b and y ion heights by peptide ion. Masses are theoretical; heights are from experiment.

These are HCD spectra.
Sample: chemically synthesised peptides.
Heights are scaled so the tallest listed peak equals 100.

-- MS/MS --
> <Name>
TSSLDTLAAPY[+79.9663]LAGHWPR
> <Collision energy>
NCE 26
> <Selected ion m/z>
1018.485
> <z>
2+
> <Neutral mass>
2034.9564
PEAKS
    175.119:1 y1
    272.172:9 y2
    458.251:5 y3
    504.230:5 b5
    595.310:2 y4
    605.278:6 b6
    624.290:3 y10²⁺
    652.331:7 y5
    659.808:3 y11²⁺
    716.350:2 y12²⁺
    718.362:8 b7
    723.369:5 y6
    766.874:10 y13²⁺
    789.399:13 b8
    836.453:3 y7
    860.436:11 b9
    924.446:6 y16²⁺
    1176.535:100 y9
    1247.572:56 y10
    1318.609:43 y11
    1431.693:7 y12
    1532.741:5 y13
    1578.720:2 b15
    1647.768:2 y14
    1764.799:2 b16

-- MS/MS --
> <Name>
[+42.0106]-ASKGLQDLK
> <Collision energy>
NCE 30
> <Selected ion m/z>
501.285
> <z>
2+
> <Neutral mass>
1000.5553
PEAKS
    147.113:47 y1
    201.087:5 b2
    260.197:51 y2
    314.177:1 b6²⁺
    329.182:4 b3
    371.690:2 b7²⁺
    375.224:15 y3
    386.203:7 b4
    401.245:21 y7²⁺
    444.761:54 y8²⁺
    499.287:11 b5
    503.282:10 y4
    616.366:9 y5
    627.346:7 b6
    673.388:100 y6
    742.373:55 b7
    801.483:11 y7
    855.457:9 b8
    888.515:10 y8

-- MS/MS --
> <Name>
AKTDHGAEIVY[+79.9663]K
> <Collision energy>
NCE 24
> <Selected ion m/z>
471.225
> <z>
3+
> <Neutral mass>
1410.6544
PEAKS
    147.113:8 y1
    200.139:9 b2
    277.140:6 b5²⁺
    301.651:3 y4²⁺
    305.651:6 b6²⁺
    341.169:8 b7²⁺
    390.142:14 y2
    405.691:13 b8²⁺
    416.214:1 b4
    430.202:1 y7²⁺
    462.233:9 b9²⁺
    489.211:27 y3
    498.731:17 y8²⁺
    511.767:2 b10²⁺
    553.273:5 b5
    556.245:5 y9²⁺
    602.295:18 y4
    606.768:100 y10²⁺
    610.294:3 b6
    633.282:1 b11²⁺
    670.816:9 y11²⁺
    681.331:2 b7
    731.338:11 y5
    802.375:5 y6
    810.374:7 b8
    859.396:9 y7
    923.458:2 b9

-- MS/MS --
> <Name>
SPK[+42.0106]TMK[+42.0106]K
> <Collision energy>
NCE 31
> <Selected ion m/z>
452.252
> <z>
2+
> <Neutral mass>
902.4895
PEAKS
    147.113:26 y1
    185.092:9 b2
    317.218:29 y2
    355.198:15 b3
    360.210:7 y5²⁺
    408.736:100 y6²⁺
    448.259:10 y3
    456.245:3 b4
    549.307:29 y4
    719.412:29 y5
    816.465:6 y6

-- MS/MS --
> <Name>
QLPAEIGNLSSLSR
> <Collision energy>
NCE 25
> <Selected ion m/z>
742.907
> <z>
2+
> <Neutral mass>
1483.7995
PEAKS
    242.150:15 b2
    262.151:2 y2
    339.203:1 b3
    462.267:3 y4
    539.282:2 b5
    549.299:6 y5
    622.336:100 y12²⁺
    652.366:3 b6
    662.383:2 y6
    678.878:3 y13²⁺
    776.426:3 y7
    833.448:26 y8
    946.532:13 y9
    1075.574:5 y10
    1146.611:3 y11
    1243.664:43 y12

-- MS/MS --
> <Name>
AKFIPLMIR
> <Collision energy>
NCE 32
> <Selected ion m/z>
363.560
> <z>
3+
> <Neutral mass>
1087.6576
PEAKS
    175.119:63 y1
    200.139:19 b2
    288.203:37 y2
    315.194:4 y5²⁺
    347.208:15 b3
    419.243:100 y3
    445.270:3 y7²⁺
    460.292:31 b4
    532.328:38 y4
    557.345:7 b5
    629.380:17 y5

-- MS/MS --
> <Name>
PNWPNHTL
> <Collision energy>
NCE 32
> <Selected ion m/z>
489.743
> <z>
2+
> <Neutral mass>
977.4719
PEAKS
    132.102:11 y1
    212.103:100 b2
    233.150:10 y2
    291.156:2 y5²⁺
    370.208:16 y3
    373.672:9 b6²⁺
    384.195:1 y6²⁺
    398.182:19 b3
    424.196:6 b7²⁺
    484.251:7 y4
    495.235:1 b4
    581.304:44 y5
    609.278:9 b5
    746.337:4 b6
    767.383:23 y6
    847.385:4 b7
    881.426:10 y7

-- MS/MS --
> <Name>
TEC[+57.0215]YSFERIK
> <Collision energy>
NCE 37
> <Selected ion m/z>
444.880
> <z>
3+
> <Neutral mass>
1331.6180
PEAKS
    147.113:29 y1
    231.098:14 b2
    260.197:5 y2
    346.708:6 y5²⁺
    390.224:10 y6²⁺
    391.128:3 b3
    416.298:19 y3
    471.756:4 y7²⁺
    545.341:34 y4
    551.771:3 y8²⁺
    692.409:41 y5
    779.441:100 y6
    942.504:29 y7

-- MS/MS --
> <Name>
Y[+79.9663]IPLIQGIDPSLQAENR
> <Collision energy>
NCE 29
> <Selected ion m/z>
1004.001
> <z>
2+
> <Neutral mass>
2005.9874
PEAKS
    175.119:3 y1
    289.162:7 y2
    357.121:21 b2
    418.204:4 y3
    454.174:18 b3
    489.242:10 y4
    567.258:33 b4
    617.300:10 y5
    664.334:4 y12²⁺
    680.342:18 b5
    720.876:9 y13²⁺
    730.384:3 y6
    808.400:7 b6
    817.416:12 y7
    825.944:95 y15²⁺
    865.422:6 b7
    914.469:100 y8
    978.506:6 b8
    1029.496:45 y9
    1093.533:2 b9
    1142.580:9 y10
    1199.601:54 y11
    1327.660:39 y12
    1440.744:31 y13
    1553.828:3 y14
    1650.881:3 y15

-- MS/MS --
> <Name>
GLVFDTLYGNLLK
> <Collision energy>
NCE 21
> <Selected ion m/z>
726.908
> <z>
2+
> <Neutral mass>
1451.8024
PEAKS
    147.113:21 y1
    171.113:36 b2
    260.197:15 y2
    270.181:100 b3
    373.281:7 y3
    417.250:16 b4
    487.324:11 y4
    532.277:15 b5
    544.345:50 y5
    592.322:18 y10²⁺
    633.324:19 b6
    641.856:33 y11²⁺
    698.398:1 y12²⁺
    707.409:72 y6
    746.408:19 b7
    820.493:22 y7
    909.472:10 b8
    921.540:26 y8
    966.493:3 b9
    1036.567:43 y9
    1080.536:2 b10
    1183.636:67 y10
    1193.620:4 b11
    1282.704:8 y11
    1306.704:5 b12